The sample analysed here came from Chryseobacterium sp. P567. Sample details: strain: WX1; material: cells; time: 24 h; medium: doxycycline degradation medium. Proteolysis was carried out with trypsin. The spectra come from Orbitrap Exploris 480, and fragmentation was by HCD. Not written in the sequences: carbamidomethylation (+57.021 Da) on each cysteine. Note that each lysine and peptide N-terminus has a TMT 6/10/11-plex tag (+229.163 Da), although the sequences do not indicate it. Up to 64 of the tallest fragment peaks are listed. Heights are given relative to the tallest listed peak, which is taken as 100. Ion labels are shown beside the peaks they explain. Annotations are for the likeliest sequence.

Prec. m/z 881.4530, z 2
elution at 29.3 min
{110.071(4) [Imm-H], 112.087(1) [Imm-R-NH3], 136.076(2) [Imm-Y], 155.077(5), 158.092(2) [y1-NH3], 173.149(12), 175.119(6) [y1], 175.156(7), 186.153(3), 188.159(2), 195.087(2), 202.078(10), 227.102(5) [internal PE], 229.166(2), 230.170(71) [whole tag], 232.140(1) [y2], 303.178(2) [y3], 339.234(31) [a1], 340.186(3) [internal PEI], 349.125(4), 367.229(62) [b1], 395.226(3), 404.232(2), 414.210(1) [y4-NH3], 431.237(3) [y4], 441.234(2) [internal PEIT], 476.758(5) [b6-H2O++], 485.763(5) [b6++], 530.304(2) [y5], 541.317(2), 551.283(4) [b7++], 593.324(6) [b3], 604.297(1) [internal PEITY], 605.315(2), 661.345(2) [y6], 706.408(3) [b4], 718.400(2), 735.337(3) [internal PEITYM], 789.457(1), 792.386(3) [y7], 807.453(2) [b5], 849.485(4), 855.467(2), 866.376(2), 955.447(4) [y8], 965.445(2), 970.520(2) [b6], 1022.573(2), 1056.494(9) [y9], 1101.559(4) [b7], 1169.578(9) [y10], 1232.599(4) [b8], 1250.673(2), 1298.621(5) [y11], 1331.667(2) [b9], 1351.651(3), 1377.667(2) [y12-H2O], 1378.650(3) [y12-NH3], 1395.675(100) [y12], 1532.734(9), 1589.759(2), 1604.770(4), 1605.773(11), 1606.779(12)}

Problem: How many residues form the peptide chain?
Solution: It has 13 residues.

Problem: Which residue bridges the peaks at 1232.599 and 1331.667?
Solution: For a gap of 99.068, the match is valine (V), with residue mass 99.068.

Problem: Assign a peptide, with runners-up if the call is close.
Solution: {"HPEITYMMVQAGR": 0.99}

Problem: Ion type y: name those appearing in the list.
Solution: y1, y2, y3, y4, y5, y6, y7, y8, y9, y10, y11 and y12.

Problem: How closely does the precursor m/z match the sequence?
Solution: Taking 881.4525 as the calculated m/z, the error equals +0.5 ppm.

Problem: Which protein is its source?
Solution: Efflux RND transporter permease subunit (EU348_05800, A0A411DK41, Chryseobacterium indologenes), residues 587 to 599.